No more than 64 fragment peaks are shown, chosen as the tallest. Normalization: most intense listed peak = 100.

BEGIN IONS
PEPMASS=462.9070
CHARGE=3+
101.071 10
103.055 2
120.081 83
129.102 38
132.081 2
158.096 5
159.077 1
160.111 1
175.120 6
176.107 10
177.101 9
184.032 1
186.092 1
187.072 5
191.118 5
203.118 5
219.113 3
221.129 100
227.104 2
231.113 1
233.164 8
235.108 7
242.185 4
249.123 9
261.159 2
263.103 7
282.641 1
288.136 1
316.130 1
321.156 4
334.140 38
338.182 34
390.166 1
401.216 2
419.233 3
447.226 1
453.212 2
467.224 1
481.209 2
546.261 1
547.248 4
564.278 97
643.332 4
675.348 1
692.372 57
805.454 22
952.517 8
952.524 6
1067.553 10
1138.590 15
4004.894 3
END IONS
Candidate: TFADFIKPEYR (prob. 99%)
Modified residues: none
Explained intensity: 84%
Cleavages seen: 10 of 10
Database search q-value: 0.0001
Protein: Cytochrome c oxidase subunit 4, mitochondrial (BJF96_g7394, A0A2J8BXA2)
Position in protein: 182-192
Taxon: Verticillium dahliae
Precursor neutral mass: 1385.699 Da
Assigned peaks: 221.129 is a(2), 564.278 is y(4), 120.081 is immonium F, 692.372 is y(5), 334.140 is int FAD, 338.182 is y(2), 805.454 is y(6), 1138.590 is y(9), 1067.553 is y(8), 249.123 is b(2), 233.164 is int FI-CO, 235.108 is int DF-CO, 263.103 is int DF, 175.120 is y(1), 952.524 is y(7), 191.118 is int FA-CO, 187.072 is int AD, 643.332 is y(10)^2, 547.248 is y(4)-NH3, 242.185 is int IK, 321.156 is y(2)-NH3, 219.113 is int FA, 261.159 is int FI, 227.104 is int PE, 481.209 is int FADF, 675.348 is y(5)-NH3, 467.224 is y(3), 159.077 is int AD-CO, 390.166 is int PEY, 447.226 is int ADFI, 231.113 is b(2)-H2O, 546.261 is y(4)-H2O, 282.641 is y(4)^2

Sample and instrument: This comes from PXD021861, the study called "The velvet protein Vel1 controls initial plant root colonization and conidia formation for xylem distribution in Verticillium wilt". Source organism: Verticillium dahliae JR2. Experimental condition: strain: JR2; material: mycelium; medium: potato dextrose medium; time: 72 h growth; extract: GFP-Trap affinity pull-down. Digested with trypsin. Spectra from Q Exactive HF. Peaks come from MaxQuant's processed lists, in which most multiply charged fragments are given as 1+.